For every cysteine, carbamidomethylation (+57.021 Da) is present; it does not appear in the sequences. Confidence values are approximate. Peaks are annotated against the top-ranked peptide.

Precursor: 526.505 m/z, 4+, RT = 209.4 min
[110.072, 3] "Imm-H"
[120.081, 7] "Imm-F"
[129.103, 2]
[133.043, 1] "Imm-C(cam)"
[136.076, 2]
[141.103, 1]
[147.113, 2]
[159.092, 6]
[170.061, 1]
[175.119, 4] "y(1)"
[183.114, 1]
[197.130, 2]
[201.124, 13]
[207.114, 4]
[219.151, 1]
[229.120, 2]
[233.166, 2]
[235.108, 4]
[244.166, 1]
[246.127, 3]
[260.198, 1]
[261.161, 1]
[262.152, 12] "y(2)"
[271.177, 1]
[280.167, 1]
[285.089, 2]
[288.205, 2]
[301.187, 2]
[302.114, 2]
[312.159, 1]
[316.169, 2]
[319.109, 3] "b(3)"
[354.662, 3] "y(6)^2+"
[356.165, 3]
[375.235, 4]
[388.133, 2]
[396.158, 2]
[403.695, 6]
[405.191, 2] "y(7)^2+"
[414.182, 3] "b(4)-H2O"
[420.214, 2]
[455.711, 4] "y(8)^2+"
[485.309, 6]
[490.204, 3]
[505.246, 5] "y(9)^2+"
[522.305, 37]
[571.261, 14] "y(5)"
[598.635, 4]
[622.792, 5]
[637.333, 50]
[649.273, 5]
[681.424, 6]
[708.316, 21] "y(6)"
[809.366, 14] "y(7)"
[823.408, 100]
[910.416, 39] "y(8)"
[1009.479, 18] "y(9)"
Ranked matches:
* SACISEIVSFVTTHGHDSR (confidence 0.90)
PTMs: only the fixed ones; Elemental formula: C88H139N27O31S; Calculated mass: 2101.9851 Da; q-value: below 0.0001; Source protein: N-acetyltransferase B complex (NatB) non catalytic subunit (BN1205_045650, V4ZCZ1); Residues: 364-382
Looks chimeric with: DLWDFSLR (2+, m/z 526.27): b(2) at 229.120 | y(2) at 288.205 | y(3) at 375.235 | y(4) at 522.305 | y(5) at 637.333 | y(6) at 823.408

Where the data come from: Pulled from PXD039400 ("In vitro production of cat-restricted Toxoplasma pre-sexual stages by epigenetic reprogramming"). Species in the dataset: Homo sapiens and Toxoplasma gondii RH. The sample: strain: RH AP2XII-1 mAID / AP2XI-2 mAID; material: infected human foreskin fibroblast cells; genotype: AP2XII-1 and AP2XI-2 conditional double knockdown (auxin-inducible degron); treatment: indole-3-acetic acid (AP2 depletion); time: 48 h; medium: DMEM with 10% fetal bovine serum. The protease here was trypsin. MS used: Q Exactive HF.